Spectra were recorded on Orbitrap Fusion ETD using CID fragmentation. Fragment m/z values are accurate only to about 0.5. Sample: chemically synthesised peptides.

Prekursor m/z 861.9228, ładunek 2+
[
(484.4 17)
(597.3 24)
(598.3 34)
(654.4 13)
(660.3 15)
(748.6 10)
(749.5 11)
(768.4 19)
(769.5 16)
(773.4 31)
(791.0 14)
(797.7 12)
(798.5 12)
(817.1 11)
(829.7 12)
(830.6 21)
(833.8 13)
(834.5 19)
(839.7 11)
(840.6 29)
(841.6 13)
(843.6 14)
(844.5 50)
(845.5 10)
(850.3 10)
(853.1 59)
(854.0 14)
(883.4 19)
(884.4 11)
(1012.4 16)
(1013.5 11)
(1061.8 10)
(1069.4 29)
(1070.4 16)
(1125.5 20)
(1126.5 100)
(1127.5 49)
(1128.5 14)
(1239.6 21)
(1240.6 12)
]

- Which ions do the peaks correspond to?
  484.4 b5, 597.3 b6, 598.3 y4, 654.4 b7, 768.4 y6, 791.0 y14^2, 840.6 b9, 841.6 b9 13C, 853.1 precursor-H2O^2, 883.4 y7, 884.4 y7 13C, 1012.4 y8, 1013.5 y8 13C, 1069.4 y9, 1070.4 y9 13C, 1125.5 b12, 1126.5 y10, 1127.5 y10 13C, 1239.6 y11, 1240.6 y11 13C

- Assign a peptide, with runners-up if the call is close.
  AALDLLGGEDGLC(+57.02)QYK (prob. 99%)

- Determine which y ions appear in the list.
  y4, y6, y7, y8, y9, y10, y11 and y14.

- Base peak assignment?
  The ion y10 accounts for m/z 1126.5: the last 10 residues (GGEDGLCQYK), charge 1+.

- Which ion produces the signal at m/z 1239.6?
  The ion y11 gives the peak at m/z 1239.6; it corresponds to the last 11 residues (LGGEDGLCQYK), charge 1+.

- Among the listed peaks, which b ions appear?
  b5, b6, b7, b9 and b12.